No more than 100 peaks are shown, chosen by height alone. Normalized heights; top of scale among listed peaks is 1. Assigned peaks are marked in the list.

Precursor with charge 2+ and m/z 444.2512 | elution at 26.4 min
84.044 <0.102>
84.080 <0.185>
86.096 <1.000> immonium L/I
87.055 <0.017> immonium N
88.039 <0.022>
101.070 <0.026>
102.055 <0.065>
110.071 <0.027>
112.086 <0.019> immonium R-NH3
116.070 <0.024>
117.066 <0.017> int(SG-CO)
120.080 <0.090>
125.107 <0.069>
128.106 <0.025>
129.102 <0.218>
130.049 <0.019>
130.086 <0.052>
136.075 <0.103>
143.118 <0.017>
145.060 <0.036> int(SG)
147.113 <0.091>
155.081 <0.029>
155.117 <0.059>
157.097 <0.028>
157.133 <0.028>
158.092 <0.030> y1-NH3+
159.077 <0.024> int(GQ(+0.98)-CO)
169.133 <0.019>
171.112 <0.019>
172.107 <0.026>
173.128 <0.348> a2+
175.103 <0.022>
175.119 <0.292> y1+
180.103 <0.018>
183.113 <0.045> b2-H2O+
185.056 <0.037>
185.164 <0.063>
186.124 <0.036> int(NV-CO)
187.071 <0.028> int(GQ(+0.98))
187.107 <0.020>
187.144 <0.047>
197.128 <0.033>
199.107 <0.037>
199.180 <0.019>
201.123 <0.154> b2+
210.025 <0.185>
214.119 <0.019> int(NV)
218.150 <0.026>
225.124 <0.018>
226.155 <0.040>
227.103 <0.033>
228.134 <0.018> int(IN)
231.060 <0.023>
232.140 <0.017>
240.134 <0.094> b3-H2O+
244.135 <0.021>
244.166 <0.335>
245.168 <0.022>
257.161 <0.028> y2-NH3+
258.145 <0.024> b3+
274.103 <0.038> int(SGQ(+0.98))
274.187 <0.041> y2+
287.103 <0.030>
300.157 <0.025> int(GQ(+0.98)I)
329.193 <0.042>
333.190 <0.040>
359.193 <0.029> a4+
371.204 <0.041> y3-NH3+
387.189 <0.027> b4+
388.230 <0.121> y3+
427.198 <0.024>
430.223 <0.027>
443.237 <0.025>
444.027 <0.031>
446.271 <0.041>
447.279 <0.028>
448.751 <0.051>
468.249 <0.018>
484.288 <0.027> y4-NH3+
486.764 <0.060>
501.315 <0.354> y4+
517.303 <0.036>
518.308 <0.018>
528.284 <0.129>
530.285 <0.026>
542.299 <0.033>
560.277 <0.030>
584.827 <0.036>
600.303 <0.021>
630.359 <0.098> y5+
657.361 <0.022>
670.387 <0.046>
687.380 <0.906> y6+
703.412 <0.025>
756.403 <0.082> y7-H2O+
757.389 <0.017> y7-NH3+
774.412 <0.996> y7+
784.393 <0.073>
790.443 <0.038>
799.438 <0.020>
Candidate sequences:
* LSGQ(+0.98)INVR (99%)
Monoisotopic mass: 886.4872 Da
Matched intensity: 60%
Backbone bonds with an ion: 7 of 7
Measured neutral mass: 886.488 Da

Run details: Sampled organism(s): Lathyrus oleraceus. Conditions of this sample: material: chloroplast membrane fraction; extract: sucrose gradient membrane fraction, in-gel tryptic digest. Cleavage enzyme: trypsin. Note that the instrument was Orbitrap Eclipse.